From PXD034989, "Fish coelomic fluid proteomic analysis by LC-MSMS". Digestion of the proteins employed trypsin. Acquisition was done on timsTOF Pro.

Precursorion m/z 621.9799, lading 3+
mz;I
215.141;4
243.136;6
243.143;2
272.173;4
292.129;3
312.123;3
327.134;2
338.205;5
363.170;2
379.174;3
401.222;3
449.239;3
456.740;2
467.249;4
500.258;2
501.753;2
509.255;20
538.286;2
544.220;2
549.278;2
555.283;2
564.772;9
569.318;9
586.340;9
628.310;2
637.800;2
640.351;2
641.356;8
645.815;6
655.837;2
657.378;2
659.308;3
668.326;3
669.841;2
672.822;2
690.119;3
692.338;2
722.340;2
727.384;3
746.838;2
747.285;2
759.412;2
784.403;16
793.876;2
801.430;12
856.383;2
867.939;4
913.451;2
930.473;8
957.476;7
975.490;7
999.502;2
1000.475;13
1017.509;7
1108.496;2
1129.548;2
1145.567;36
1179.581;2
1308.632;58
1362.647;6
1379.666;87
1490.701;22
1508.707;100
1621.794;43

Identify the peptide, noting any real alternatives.
ELLEAYQSEGSATGRPR (confident)

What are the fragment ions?
215.141  a2
243.136  b2
272.173  y2
292.129  int YQ
338.205  b3-H2O
401.222  y8²⁺
456.740  y9-H2O²⁺
467.249  b4-H2O
500.258  y10-H2O²⁺
509.255  y10²⁺
538.286  b5-H2O
564.772  y11-NH3²⁺
569.318  y5-NH3
586.340  y5
640.351  y6-NH3
645.815  y12-H2O²⁺
657.378  y6
727.384  y7-NH3
784.403  y8-NH3
801.430  y8
867.939  y16²⁺
913.451  y9-NH3
930.473  y9
999.502  y10-H2O
1000.475  y10-NH3
1017.509  y10
1145.567  y11
1308.632  y12
1362.647  y13-NH3
1379.666  y13
1490.701  y14-H2O
1508.707  y14
1621.794  y15

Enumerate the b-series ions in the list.
b2.

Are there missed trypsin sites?
It has none.

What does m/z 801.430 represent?
The peak at m/z 801.430 comes from y8, that is, the last 8 residues (GSATGRPR), charge 1+.

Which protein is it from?
chitinase (LOC116043514, A0A8D0AGS5, Sander lucioperca), residues 161 to 177.